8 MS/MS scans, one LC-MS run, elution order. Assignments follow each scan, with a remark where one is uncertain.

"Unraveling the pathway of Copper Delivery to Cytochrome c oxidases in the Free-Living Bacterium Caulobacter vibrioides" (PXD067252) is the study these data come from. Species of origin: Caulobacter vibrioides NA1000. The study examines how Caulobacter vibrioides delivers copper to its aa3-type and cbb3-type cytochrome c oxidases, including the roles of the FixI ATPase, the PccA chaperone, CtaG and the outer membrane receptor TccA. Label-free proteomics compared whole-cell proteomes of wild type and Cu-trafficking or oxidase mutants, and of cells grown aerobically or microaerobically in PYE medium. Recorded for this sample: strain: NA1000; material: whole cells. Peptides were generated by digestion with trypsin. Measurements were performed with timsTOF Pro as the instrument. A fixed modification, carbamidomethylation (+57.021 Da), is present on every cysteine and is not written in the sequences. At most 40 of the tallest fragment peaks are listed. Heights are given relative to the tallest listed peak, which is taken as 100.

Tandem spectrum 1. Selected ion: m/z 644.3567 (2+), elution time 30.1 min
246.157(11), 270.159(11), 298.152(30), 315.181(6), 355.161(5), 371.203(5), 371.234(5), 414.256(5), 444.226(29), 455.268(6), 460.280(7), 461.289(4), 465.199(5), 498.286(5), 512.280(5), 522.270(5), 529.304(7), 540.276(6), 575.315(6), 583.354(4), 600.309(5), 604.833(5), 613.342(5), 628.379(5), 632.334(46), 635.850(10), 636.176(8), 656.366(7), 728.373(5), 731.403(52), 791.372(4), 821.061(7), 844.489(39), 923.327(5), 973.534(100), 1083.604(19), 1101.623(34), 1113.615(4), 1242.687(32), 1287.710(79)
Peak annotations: 246.16 = y2, 460.28 = y4, 575.32 = y5, 632.33 = y6, 731.40 = y7, 844.49 = y8, 973.53 = y9, 1101.62 = y10, 315.18 = b2, 444.23 = b3, 656.37 = b5, 1083.60 = y10-18, 298.15 = b2-17, 540.28 = b4-17, 628.38 = a5, 635.85 = parent-17(2+), 1287.71 = parent
First choice: WKEIVGDTLAR
How sure: 99%
Modified residues: none

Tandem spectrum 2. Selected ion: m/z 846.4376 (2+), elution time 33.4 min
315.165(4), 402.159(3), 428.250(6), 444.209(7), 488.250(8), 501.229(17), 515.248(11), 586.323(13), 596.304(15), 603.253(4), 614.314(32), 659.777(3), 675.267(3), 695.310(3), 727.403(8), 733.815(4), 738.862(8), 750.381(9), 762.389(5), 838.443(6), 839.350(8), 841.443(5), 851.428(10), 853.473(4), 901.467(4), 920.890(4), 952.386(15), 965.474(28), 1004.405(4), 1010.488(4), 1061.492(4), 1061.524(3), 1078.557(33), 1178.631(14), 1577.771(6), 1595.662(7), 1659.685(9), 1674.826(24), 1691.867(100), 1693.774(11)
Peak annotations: 750.38 = y6, 851.43 = y7, 965.47 = y8, 1078.56 = y9, 444.21 = b5, 515.25 = b6, 614.31 = b7, 727.40 = b8, 841.44 = b9, 1061.52 = y9-17, 596.30 = b7-18, 586.32 = a7, 1691.87 = parent, 315.17 = internal SGAV, 428.25 = internal VLNT
First choice: IGESGAVLNTDM[Oxidation]TVIR
How sure: 90%
Modified residues: oxidation on M12

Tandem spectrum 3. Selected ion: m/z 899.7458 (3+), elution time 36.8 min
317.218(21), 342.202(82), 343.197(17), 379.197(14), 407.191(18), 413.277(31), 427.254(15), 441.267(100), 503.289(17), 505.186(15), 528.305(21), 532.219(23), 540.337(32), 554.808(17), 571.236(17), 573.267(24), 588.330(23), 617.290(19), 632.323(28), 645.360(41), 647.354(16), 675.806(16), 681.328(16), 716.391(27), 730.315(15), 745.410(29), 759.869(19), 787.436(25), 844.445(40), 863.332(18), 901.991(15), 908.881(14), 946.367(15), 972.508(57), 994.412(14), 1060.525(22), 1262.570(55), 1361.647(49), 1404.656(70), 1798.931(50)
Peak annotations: 588.33 = y6, 645.36 = y7, 716.39 = y8, 787.44 = y9, 844.45 = y10, 972.51 = y12, 617.29 = y15(2+), 1404.66 = y18, 407.19 = b4, 994.41 = b10, 863.33 = b9-18, 379.20 = a4
First choice: TTGFCAGADLGELGGGGGM[Oxidation]AGGAAGGEAALK
How sure: 90%
Modified residues: oxidation on M19

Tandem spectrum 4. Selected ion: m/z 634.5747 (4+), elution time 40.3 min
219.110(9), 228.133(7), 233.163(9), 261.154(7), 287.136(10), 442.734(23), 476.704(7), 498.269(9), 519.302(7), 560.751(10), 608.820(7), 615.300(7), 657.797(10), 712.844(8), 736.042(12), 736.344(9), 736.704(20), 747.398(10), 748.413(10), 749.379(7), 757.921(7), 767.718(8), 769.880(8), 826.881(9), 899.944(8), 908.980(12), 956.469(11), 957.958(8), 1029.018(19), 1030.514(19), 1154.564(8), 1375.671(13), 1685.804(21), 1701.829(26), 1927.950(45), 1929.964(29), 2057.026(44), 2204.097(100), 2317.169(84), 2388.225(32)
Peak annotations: 519.30 = y5, 747.40 = y7, 442.73 = y8(2+), 769.88 = y14(2+), 1701.83 = y15, 2057.03 = y18, 1029.02 = y18(2+), 2204.10 = y19, 2317.17 = y20, 2388.23 = y21, 219.11 = b2, 956.47 = y17-17(2+), 228.13 = internal NI
First choice: FALFQNIYRPGESQHLDMIAGK
How sure: 90%
Modified residues: none

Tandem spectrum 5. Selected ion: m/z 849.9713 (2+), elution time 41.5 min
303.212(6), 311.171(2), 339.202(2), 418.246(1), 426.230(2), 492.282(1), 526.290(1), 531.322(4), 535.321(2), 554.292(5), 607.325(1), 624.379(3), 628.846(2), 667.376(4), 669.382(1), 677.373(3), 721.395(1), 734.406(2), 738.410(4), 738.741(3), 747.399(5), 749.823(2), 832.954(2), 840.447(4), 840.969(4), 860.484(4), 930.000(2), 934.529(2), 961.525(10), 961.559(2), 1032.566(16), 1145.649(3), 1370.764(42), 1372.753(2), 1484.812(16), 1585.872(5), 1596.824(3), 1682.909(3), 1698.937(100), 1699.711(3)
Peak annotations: 1145.65 = y9, 1372.75 = y11, 554.29 = b5, 667.38 = b6, 961.53 = b8, 1032.57 = b9, 721.40 = y6-17, 840.97 = parent-18(2+), 1698.94 = parent
First choice: TPQNLLFFAELLHR
How sure: 90%
Modified residues: none

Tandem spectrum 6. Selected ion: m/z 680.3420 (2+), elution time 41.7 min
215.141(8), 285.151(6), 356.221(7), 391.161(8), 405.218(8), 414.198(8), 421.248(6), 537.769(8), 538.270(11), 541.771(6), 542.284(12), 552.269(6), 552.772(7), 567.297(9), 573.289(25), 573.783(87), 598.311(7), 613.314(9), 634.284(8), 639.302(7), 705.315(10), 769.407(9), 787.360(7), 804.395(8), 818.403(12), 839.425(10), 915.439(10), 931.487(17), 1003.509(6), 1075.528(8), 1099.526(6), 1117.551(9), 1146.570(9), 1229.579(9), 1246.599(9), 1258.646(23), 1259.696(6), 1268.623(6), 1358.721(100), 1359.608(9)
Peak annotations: 613.31 = y5, 1117.55 = y9, 1246.60 = y10, 356.22 = b3, 634.28 = b5, 818.40 = b7, 1229.58 = y10-17, 215.14 = a2
First choice: IELMM[Oxidation]LAGFYR
How sure: 50%
Not ruled out: IELM[Oxidation]MLAGFYR (confidence 40%)
These differ only in where the modification sits.

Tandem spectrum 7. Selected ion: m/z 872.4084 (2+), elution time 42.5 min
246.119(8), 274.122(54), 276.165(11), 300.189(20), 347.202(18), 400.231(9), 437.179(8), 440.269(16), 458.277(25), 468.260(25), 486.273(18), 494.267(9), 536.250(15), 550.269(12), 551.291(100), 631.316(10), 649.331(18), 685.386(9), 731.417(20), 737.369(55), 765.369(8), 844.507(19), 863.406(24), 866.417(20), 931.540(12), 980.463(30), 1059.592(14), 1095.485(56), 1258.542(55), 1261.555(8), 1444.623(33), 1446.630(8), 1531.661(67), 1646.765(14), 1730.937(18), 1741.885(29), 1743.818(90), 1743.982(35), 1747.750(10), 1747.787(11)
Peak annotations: 276.17 = y2, 347.20 = y3, 494.27 = y4, 551.29 = y5, 737.37 = y6, 866.42 = y7, 980.46 = y8, 1095.49 = y9, 1258.54 = y10, 1444.62 = y11, 1531.66 = y12, 300.19 = b3, 486.27 = b4, 649.33 = b5, 468.26 = b4-18, 631.32 = b5-18, 458.28 = a4, 863.41 = parent-18(2+), 437.18 = internal SWY
First choice: VLSWYDNEWGFATR
How sure: 99%
Modified residues: none
Apparently also in the isolation window: LSSGVQIQSLFLAQPR, charge 2, m/z 872.49; its peaks: 400.23 = y3, 685.39 = b7, 731.42 = y6, 1059.59 = y9

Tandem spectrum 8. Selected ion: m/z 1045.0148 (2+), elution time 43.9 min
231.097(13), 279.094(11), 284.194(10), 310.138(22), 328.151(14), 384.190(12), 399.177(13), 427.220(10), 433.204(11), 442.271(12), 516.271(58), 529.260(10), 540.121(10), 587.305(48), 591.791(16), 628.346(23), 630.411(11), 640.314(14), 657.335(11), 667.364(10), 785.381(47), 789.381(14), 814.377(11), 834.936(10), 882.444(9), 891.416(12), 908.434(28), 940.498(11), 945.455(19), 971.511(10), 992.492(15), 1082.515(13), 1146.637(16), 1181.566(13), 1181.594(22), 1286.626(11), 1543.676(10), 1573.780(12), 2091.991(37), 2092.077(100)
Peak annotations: 516.27 = y5, 587.31 = y6, 908.43 = y9, 785.38 = b6, 882.44 = b7, 1082.52 = b9, 1181.59 = b10, 1573.78 = b14, 1286.63 = y13-18, 328.15 = internal PET, 427.22 = internal PETV
First choice: ILENWEPEAVASYAPETVA
How sure: 90%
Modified residues: none